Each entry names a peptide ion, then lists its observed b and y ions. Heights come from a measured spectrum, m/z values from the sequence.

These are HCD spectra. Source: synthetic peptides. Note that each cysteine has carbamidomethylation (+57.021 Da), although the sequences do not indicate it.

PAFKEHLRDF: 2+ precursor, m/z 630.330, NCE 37
166.086 95.02 y1
169.097 100.00 b2
316.166 18.01 b3
437.214 18.99 y3
472.751 32.01 y7²⁺
547.791 14.00 b9²⁺
550.298 20.00 y4
581.804 16.00 y9²⁺
687.357 75.00 y5
816.400 83.98 y6
944.495 66.02 y7
1091.563 43.99 y8
1162.600 31.01 y9

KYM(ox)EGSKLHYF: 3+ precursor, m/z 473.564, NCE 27
166.086 25.00 y1
292.166 2.00 b2
329.150 31.01 y2
354.197 3.00 y5²⁺
397.713 2.00 y6²⁺
426.224 10.00 y7²⁺
439.201 3.00 b3
466.208 5.00 y3
490.745 1.00 y8²⁺
545.771 100.00 b9²⁺
564.263 10.00 y9²⁺
568.244 5.00 b4
579.293 6.00 y4
625.265 1.00 b5
627.303 24.00 b10²⁺
645.795 29.00 y10²⁺
707.388 4.00 y5
712.297 2.00 b6
794.420 2.00 y6
851.441 3.00 y7
980.484 4.00 y8

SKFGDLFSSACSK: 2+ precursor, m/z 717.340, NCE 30
147.113 7.00 y1
216.134 72.02 b2
234.145 13.00 y2
363.203 28.00 b3
394.175 21.00 y3
420.224 5.00 b4
465.213 10.00 y4
535.251 16.00 b5
536.242 3.00 y10²⁺
552.245 18.01 y5
609.777 2.00 y11²⁺
639.277 38.99 y6
648.335 9.00 b6
673.824 15.00 y12²⁺
786.345 45.00 y7
795.404 8.00 b7
882.436 3.00 b8
899.429 31.01 y8
1014.456 16.00 y9
1040.505 3.00 b10
1071.478 64.99 y10
1200.535 8.00 b11
1218.546 100.00 y11
1287.567 2.00 b12

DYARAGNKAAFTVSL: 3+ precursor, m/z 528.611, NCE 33
132.102 83.01 y1
219.134 100.00 y2
279.098 9.00 b2
318.202 1.00 y3
350.135 2.00 b3
438.720 2.00 b8²⁺
474.238 9.00 b9²⁺
506.236 8.00 b4
509.757 11.00 b10²⁺
577.273 4.00 b5
583.291 4.00 b11²⁺
633.815 6.00 b12²⁺
653.367 1.00 y13²⁺
683.349 3.00 b13²⁺
726.865 2.00 b14²⁺
748.337 8.00 b7
876.432 4.00 b8
947.469 4.00 b9
1018.506 3.00 b10

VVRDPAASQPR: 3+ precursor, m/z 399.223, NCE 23
136.589 1.00 y2²⁺
175.119 2.00 y1
199.144 3.00 b2
235.640 15.00 b4²⁺
244.135 10.00 y4²⁺
272.172 35.01 y2
279.653 9.00 y5²⁺
284.166 23.00 b5²⁺
319.685 28.00 b6²⁺
355.203 10.00 b7²⁺
363.698 5.00 y7²⁺
398.719 5.00 b8²⁺
400.230 18.99 y3
462.749 1.00 b9²⁺
470.272 18.01 b4
487.262 81.01 y4
499.262 26.00 y9²⁺
548.797 33.01 y10²⁺
558.299 100.00 y5
567.325 27.00 b5
629.337 6.00 y6
638.362 50.00 b6
709.399 22.00 b7
726.389 4.00 y7
796.431 3.00 b8

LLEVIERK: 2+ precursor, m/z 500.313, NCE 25
147.113 4.00 y1
227.175 54.00 b2
303.214 11.00 y2
322.708 1.00 y5²⁺
356.218 24.00 b3
387.229 37.01 y6²⁺
427.261 1.00 b7²⁺
432.257 12.00 y3
443.771 36.01 y7²⁺
455.286 9.00 b4
545.341 35.01 y4
568.370 2.00 b5
644.409 38.99 y5
697.413 2.00 b6
773.452 100.00 y6
853.514 4.00 b7
886.536 9.00 y7

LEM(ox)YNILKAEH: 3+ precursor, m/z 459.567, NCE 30
156.077 100.00 y1
243.134 58.98 b2
285.119 16.00 y2
299.171 11.00 y5²⁺
355.713 6.00 y6²⁺
356.156 60.99 y3
390.169 13.00 b3
412.735 20.00 y7²⁺
484.251 58.01 y4
494.267 38.99 y8²⁺
567.784 85.01 y9²⁺
597.336 81.98 y5
632.306 60.01 y10²⁺
667.276 13.00 b5
710.420 31.01 y6
824.462 36.01 y7
987.526 22.00 y8

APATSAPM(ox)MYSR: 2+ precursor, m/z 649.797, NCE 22
169.097 17.00 b2
175.119 12.00 y1
240.134 15.00 b3
341.182 21.00 b4
499.251 18.01 b6
614.278 52.00 y11²⁺
800.343 100.00 y6
871.380 35.01 y7
958.412 52.00 y8
1059.460 43.99 y9
1130.497 36.01 y10

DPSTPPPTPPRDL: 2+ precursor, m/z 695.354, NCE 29
213.087 4.00 b2
300.119 3.00 b3
398.222 5.00 y7²⁺
401.167 6.00 b4
446.748 29.00 y8²⁺
495.274 100.00 y9²⁺
498.219 1.00 b5
545.798 2.00 y10²⁺
597.336 9.00 y5
795.436 11.00 y7
892.489 15.00 y8
989.541 42.99 y9
1090.589 2.00 y10
1177.621 1.00 y11

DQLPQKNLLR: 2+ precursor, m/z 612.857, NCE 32
175.119 8.00 y1
244.093 96.00 b2
288.203 2.00 y2
357.177 8.00 b3
401.287 2.00 y3
434.772 54.00 y7²⁺
491.314 16.00 y8²⁺
515.330 7.00 y4
555.343 7.00 y9²⁺
643.425 9.00 y5
771.484 7.00 y6
868.536 100.00 y7
981.620 10.00 y8

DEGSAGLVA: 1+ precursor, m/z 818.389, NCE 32
189.123 30.44 y2
245.077 70.65 b2
302.098 57.62 b3
389.130 26.10 b4
460.167 17.40 b5
517.189 100.00 b6
630.273 94.58 b7
729.341 23.91 b8

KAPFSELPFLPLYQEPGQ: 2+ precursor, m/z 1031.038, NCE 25
147.076 10.53 y1
200.139 2.63 b2
301.151 100.00 y3
430.193 7.89 y4
558.252 7.89 y5
660.335 2.63 b6
721.315 5.26 y6
773.419 36.84 b7
816.445 5.26 b14²⁺
880.967 26.32 b15²⁺
931.452 42.11 y8
1017.540 7.89 b9
1044.536 5.26 y9
1130.625 50.00 b10
1288.657 13.16 y11
1340.761 5.26 b12
1503.825 2.63 b13

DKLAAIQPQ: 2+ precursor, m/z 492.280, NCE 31
147.076 21.00 y1
244.129 100.00 y2
357.213 3.00 b3
372.188 2.00 y3
428.250 5.00 b4
499.287 13.00 b5
612.372 11.00 b6
627.346 2.00 y6
740.430 9.00 y7